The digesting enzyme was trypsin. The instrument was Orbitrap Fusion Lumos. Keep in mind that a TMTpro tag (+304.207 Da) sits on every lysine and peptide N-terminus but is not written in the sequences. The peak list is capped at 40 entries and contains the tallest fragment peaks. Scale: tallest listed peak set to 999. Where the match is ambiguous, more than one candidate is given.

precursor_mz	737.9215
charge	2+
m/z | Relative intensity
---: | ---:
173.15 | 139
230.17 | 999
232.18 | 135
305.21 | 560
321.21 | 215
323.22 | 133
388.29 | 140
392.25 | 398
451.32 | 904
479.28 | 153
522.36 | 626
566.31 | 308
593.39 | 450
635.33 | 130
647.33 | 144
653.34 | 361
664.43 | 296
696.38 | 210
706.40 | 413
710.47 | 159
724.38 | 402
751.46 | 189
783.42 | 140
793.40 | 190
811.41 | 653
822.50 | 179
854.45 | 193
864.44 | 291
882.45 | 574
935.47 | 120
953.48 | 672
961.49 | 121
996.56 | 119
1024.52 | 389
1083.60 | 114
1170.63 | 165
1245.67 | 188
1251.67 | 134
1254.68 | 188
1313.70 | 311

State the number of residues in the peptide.
10 residues.

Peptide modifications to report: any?
No, none.

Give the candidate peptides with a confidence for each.
SSSSASAAAK, 99%

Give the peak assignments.
305.21 whole tag | 392.25 b1 | 451.32 y1 | 479.28 b2 | 522.36 y2 | 566.31 b3 | 593.39 y3 | 635.33 b4-H2O | 653.34 b4 | 664.43 y4 | 696.38 a5 | 724.38 b5 | 751.46 y5 | 783.42 a6 | 793.40 b6-H2O | 811.41 b6 | 822.50 y6 | 854.45 a7 | 864.44 b7-H2O | 882.45 b7 | 935.47 b8-H2O | 953.48 b8 | 996.56 y8 | 1024.52 b9 | 1083.60 y9

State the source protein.
Hydroxyacyl-coenzyme A dehydrogenase, mitochondrial (Hadh, Q61425), residues 14 to 23.